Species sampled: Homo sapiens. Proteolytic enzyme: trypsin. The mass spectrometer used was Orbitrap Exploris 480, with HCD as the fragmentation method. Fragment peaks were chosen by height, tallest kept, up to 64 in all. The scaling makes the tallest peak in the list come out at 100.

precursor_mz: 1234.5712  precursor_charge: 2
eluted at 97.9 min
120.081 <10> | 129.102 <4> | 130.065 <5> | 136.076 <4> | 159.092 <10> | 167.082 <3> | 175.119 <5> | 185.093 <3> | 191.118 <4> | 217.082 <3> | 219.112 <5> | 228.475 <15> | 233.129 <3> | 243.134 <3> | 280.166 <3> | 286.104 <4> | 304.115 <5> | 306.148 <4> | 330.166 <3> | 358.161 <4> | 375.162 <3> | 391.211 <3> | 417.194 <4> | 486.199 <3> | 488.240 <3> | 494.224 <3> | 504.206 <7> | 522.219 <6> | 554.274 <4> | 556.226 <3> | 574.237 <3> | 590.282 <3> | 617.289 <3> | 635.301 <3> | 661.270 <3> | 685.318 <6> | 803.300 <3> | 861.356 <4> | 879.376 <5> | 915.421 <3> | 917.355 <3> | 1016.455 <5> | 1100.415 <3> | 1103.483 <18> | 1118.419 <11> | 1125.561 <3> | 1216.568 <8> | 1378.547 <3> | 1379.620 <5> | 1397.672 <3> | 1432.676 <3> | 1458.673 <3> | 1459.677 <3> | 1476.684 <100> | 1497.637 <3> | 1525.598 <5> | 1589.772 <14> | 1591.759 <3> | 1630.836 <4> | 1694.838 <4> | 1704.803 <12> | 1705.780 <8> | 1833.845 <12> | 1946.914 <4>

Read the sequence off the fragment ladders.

Since the precursor at m/z 1234.5712 has charge 2+, its neutral mass is 2467.128 Da.

y series, reading in from the C-terminus, initial value water plus a proton (19.018):
y1 175.119: +156.101 = R
y3 391.211: +216.092 = tentatively C + L/I, or D + T, or E + S, order unknown
y4 554.274: +163.063 = Y
y5 685.318: +131.044 = M
y7 915.421: +230.103 = tentatively E + T, or M + V, order unknown
y8 1016.455: +101.034 = T
y9 1103.483: +87.028 = S
y10 1216.568: +113.085 = L/I
y11 1379.620: +163.052 = Y
y12 1476.684: +97.064 = P
y13 1589.772: +113.088 = L/I
y14 1704.803: +115.031 = D
y15 1833.845: +129.042 = E
y16 1946.914: +113.069 = L/I
Step from the final y ion to the whole peptide (MH+): 521.22 = unidentified residues

Series: b; read from: N-terminus; start: a proton (1.007):
b2 219.112: +218.105 = tentatively A + F, order unknown
b3 306.148: +87.036 = S
b5 522.219: +216.071 = tentatively D + T, or E + S, order unknown
b6 635.301: +113.082 = L/I
b8 879.376: +244.075 = tentatively D + E, or M(+15.99) + P, order unknown

Sequence with mass gaps: [218.105]S[216.071]LEDLPYLST[230.103]MY[216.092]R. L = Leu or Ile.

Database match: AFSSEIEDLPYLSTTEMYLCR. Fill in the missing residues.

AF weighs 218.106, for the gap of 218.105.
SE weighs 216.075, for the gap of 216.071.
TE weighs 230.090, for the gap of 230.103.
LC weighs 216.093, for the gap of 216.092.
The whole peptide comes to 2467.129 Da, against 2467.128 measured.

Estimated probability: 99%
Annotated peaks: 175.119 [y1 +R], 391.211 [y3 +LC], 554.274 [y4 +Y], 685.318 [y5 +M], 915.421 [y7 +TE], 1016.455 [y8 +T], 1103.483 [y9 +S], 1216.568 [y10 +L], 1379.620 [y11 +Y], 1476.684 [y12 +P], 1589.772 [y13 +L], 1704.803 [y14 +D], 1833.845 [y15 +E], 1946.914 [y16 +I], 219.112 [b2 +AF], 306.148 [b3 +S], 522.219 [b5 +SE], 635.301 [b6 +I], 879.376 [b8 +ED], 1458.673 [y12-18], 1459.677 [y12-17], 375.162 [b4-18], 504.206 [b5-18], 617.289 [b6-18], 861.356 [b8-18], 191.118 [a2], 494.224 [a5], 217.082 [int. SE], 243.134 [int. EI], 286.104 [int. SSE-18], 304.115 [int. SSE], 330.166 [int. SEI], 358.161 [int. IED], 417.194 [int. SSEI], 120.081 [Imm-F], 136.076 [Imm-Y]